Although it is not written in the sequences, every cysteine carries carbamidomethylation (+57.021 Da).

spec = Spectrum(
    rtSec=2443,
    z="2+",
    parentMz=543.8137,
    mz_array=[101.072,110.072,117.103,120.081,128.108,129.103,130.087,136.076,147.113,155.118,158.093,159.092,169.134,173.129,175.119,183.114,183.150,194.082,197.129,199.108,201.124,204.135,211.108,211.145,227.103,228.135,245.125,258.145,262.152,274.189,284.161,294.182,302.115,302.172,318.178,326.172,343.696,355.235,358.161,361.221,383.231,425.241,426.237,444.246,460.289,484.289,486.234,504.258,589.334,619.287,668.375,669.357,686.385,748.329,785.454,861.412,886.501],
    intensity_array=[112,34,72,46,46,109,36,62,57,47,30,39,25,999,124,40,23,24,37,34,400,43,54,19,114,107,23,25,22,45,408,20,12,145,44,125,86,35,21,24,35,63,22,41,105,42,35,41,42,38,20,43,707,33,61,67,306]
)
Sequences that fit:
1. TVTVPEVVSR (confidence 99%)
PTMs: none
Calculated mass: 1085.6081 Da
Mass error: +4.4 ppm
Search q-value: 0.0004
Taxon: Equus caballus
Precursor neutral mass: 1085.613 Da
Cleavage: one end was not made by the enzyme
Stretches of unproven order: T1-V2
Peaks accounted for: y1 at 175.119, y2 at 262.152, y3 at 361.221, y4 at 460.289, y5 at 589.334, y6 at 686.385, y6 2+ at 343.696, y7 at 785.454, y8 at 886.501, b2 at 201.124, b3 at 302.172, y1-NH3 at 158.093, y2-NH3 at 245.125, y6-H2O at 668.375, y6-NH3 at 669.357, b2-H2O at 183.114, b3-H2O at 284.161, b4-H2O at 383.231, a2 at 173.129, int(VP-CO) at 169.134, int(VP) at 197.129, int(PE-CO) at 199.108, int(PE) at 227.103, int(VPE) at 326.172, int(VPEV) at 425.241

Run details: Sample organism: Equus caballus. Experimental condition: material: synovial fluid; extract: ProteoMiner depleted. Digestion: trypsin. The data come from Q Exactive.